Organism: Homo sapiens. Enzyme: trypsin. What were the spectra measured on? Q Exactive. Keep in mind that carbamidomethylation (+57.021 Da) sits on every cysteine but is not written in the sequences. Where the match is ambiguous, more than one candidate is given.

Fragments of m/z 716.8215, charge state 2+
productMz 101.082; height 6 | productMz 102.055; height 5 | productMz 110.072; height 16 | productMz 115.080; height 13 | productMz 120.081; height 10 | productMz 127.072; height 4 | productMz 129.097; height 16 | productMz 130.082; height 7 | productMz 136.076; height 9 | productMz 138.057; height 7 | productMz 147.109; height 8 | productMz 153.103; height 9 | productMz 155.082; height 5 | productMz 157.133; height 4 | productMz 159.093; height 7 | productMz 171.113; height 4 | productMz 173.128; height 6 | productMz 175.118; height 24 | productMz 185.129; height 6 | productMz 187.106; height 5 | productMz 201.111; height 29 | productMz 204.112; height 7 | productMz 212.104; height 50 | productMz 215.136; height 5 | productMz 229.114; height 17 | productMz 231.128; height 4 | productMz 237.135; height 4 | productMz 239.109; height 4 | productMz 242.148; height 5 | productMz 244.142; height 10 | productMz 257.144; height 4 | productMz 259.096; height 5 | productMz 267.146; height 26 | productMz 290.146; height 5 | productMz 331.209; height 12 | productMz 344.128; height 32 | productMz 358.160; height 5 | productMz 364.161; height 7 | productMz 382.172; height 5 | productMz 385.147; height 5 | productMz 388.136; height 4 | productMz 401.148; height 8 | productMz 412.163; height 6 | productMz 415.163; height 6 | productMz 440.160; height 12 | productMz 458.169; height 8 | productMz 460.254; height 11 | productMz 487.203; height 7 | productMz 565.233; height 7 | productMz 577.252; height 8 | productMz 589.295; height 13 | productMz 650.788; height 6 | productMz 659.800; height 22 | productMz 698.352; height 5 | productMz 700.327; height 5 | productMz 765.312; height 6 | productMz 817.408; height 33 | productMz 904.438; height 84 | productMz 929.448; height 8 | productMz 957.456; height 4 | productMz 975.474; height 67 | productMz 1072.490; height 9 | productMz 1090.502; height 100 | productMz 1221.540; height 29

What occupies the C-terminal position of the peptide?
Arginine [R].

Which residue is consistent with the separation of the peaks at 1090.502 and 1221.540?
Gap of 131.038 observed, consistent with residue mass 131.040 for methionine (M).

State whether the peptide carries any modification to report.
No modifications to list.

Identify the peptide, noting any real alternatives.
GGPMDASVEEEGVR
Estimated confidence: 99%

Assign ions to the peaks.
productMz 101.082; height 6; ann ? | productMz 102.055; height 5; ann imm(E) | productMz 110.072; height 16; ann ? | productMz 115.080; height 13; ann ? | productMz 120.081; height 10; ann ? | productMz 127.072; height 4; ann ? | productMz 129.097; height 16; ann ? | productMz 130.082; height 7; ann ? | productMz 136.076; height 9; ann ? | productMz 138.057; height 7; ann ? | productMz 147.109; height 8; ann ? | productMz 153.103; height 9; ann ? | productMz 155.082; height 5; ann int. GP | productMz 157.133; height 4; ann ? | productMz 159.093; height 7; ann ? | productMz 171.113; height 4; ann ? | productMz 173.128; height 6; ann ? | productMz 175.118; height 24; ann y1 | productMz 185.129; height 6; ann ? | productMz 187.106; height 5; ann int. SV | productMz 201.111; height 29; ann ? | productMz 204.112; height 7; ann ? | productMz 212.104; height 50; ann b3 | productMz 215.136; height 5; ann ? | productMz 229.114; height 17; ann ? | productMz 231.128; height 4; ann ? | productMz 237.135; height 4; ann ? | productMz 239.109; height 4; ann ? | productMz 242.148; height 5; ann ? | productMz 244.142; height 10; ann ? | productMz 257.144; height 4; ann ? | productMz 259.096; height 5; ann ? | productMz 267.146; height 26; ann ? | productMz 290.146; height 5; ann ? | productMz 331.209; height 12; ann y3 | productMz 344.128; height 32; ann int. PMD | productMz 358.160; height 5; ann int. VEE | productMz 364.161; height 7; ann ? | productMz 382.172; height 5; ann ? | productMz 385.147; height 5; ann ? | productMz 388.136; height 4; ann int. EEE | productMz 401.148; height 8; ann int. GPMD | productMz 412.163; height 6; ann ? | productMz 415.163; height 6; ann int. PMDA | productMz 440.160; height 12; ann b5-H2O | productMz 458.169; height 8; ann b5 | productMz 460.254; height 11; ann y4 | productMz 487.203; height 7; ann int. VEEE | productMz 565.233; height 7; ann ? | productMz 577.252; height 8; ann ? | productMz 589.295; height 13; ann y5 | productMz 650.788; height 6; ann y12-H2O(2+) | productMz 659.800; height 22; ann y12(2+) | productMz 698.352; height 5; ann ? | productMz 700.327; height 5; ann y6-H2O | productMz 765.312; height 6; ann ? | productMz 817.408; height 33; ann y7 | productMz 904.438; height 84; ann y8 | productMz 929.448; height 8; ann ? | productMz 957.456; height 4; ann y9-H2O | productMz 975.474; height 67; ann y9 | productMz 1072.490; height 9; ann y10-H2O | productMz 1090.502; height 100; ann y10 | productMz 1221.540; height 29; ann y11

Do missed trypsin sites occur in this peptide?
No missed sites.

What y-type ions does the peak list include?
y1, y3, y4, y5, y7, y8, y9, y10, y11 and y12.

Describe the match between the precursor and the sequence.
-1.1 ppm, based on a calculated m/z of 716.8223.

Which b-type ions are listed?
b3 and b5.